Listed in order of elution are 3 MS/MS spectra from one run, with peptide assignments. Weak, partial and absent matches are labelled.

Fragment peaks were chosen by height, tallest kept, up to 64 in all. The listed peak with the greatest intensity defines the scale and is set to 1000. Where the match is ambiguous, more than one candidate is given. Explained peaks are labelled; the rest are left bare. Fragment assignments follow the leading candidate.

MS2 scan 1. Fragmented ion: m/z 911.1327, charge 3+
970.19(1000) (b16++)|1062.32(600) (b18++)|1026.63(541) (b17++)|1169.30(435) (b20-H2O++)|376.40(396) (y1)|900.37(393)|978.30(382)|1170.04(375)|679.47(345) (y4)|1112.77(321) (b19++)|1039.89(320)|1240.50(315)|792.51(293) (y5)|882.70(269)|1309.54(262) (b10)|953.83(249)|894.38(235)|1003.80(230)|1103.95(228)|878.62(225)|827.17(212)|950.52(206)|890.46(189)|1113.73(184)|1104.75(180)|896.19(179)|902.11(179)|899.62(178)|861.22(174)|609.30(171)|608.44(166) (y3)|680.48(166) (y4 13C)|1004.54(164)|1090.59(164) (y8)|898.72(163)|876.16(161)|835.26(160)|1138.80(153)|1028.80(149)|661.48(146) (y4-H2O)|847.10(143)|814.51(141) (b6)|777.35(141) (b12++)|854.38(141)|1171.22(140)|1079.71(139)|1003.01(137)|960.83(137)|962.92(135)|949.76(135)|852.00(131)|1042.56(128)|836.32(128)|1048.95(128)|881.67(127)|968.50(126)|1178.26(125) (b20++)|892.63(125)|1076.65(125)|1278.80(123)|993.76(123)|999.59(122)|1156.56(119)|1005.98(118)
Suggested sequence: [TMT6plex]-GESPLTDC[Carbamidomethyl]YGPFSGQLIATMK[TMT6plex] as its M+1 isotope (fairly confident)

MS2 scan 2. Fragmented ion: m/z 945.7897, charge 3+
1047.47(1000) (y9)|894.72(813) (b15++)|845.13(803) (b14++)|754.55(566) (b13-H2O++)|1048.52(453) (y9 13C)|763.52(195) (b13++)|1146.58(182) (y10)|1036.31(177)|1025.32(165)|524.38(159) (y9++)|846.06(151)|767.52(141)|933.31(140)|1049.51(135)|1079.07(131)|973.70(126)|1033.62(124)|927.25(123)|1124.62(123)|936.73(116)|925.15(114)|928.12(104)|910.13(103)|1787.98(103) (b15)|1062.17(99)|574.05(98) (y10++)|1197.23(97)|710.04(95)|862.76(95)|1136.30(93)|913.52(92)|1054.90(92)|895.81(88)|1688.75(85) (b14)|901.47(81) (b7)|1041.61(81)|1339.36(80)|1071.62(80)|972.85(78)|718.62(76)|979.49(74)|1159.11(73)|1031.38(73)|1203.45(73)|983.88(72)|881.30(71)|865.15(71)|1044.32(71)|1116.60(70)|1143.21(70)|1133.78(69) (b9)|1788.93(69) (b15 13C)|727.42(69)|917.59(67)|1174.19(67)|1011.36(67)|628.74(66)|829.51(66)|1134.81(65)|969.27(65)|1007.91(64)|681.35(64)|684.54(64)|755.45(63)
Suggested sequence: [TMT6plex]-ALIGEMGMTFSSAYVPSALC[Carbamidomethyl]C[Carbamidomethyl]PSR as its M+1 isotope (tentative)

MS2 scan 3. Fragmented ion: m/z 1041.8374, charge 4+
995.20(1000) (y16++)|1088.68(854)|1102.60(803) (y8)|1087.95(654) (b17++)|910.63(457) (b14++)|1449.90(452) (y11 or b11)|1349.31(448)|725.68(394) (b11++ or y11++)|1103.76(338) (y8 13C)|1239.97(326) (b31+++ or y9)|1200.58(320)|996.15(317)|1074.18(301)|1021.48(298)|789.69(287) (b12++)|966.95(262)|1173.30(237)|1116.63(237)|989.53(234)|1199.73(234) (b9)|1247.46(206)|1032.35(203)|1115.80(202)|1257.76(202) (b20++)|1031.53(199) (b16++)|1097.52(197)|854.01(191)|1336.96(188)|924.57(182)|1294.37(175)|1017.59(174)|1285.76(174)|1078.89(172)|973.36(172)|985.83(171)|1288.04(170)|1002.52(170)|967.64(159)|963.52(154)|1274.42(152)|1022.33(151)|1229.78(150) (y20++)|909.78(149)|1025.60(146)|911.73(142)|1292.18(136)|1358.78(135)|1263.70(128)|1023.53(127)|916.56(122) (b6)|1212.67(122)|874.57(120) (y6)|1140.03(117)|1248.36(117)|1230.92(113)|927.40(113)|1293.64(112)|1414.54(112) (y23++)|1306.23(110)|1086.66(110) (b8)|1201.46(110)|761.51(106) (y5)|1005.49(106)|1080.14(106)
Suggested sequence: [TMT6plex]-IAELEMGLLHLQQNIEIPEISLPIHPMITNVAK[TMT6plex] as its M+1 isotope (fairly confident)

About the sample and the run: Derived from Homo sapiens. Protein cleavage by trypsin. Fragment spectra were generated by CID and measured on Orbitrap Fusion Lumos. Low-resolution MS/MS; allow 0.5 m/z on fragment masses.